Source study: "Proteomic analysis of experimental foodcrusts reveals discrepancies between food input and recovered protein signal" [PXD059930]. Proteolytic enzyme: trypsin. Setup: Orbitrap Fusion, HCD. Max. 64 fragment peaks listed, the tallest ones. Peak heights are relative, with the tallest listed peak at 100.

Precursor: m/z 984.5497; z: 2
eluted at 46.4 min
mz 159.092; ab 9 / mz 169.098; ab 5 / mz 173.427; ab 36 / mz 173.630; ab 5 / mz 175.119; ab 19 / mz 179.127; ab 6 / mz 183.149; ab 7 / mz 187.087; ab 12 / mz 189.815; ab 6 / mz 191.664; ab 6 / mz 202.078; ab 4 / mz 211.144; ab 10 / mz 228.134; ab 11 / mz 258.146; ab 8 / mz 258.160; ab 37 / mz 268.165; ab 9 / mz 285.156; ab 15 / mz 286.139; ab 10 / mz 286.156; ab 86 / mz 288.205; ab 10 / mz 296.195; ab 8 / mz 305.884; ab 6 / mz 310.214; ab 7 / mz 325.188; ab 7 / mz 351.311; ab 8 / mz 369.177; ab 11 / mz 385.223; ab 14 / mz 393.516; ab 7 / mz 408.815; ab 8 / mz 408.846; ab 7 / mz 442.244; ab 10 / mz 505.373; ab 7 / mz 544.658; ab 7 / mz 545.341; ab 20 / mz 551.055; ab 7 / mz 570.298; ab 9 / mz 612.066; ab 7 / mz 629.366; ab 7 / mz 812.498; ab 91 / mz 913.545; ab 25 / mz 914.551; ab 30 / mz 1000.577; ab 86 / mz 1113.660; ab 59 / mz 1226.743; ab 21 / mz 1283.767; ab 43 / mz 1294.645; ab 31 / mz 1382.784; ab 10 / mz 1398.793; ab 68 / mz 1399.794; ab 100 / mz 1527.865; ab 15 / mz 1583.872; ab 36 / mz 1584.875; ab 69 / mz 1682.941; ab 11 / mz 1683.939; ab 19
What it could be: {"VWVGQN[Deamidated]GLLSTPAVSAVIR": "very strong"}
Calculated mass: 1967.0840 Da | Precursor mass error: +0.4 ppm | Explained intensity: 69% | Cleavages seen: 13 of 18 | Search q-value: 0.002 | Residues whose order the peaks leave open: V1-W2, P12-V14, S15-V17
Interpreted peaks:
mz,ion
159.092,immonium W
169.098,int. PA
175.119,y_1
258.146,int. AVS
258.160,a_2
268.165,int. PAV
285.156,int. VGQ
286.139,int. N[Deamidated]GL
286.156,b_2
288.205,y_2
385.223,b_3
442.244,b_4
545.341,y_5
570.298,b_5
812.498,y_8
913.545,y_9
1000.577,y_10
1113.660,y_11
1226.743,y_12
1283.767,y_13
1398.793,y_14
1399.794,y_14 M+1
1583.872,y_16
1682.941,y_17
1683.939,y_17 M+1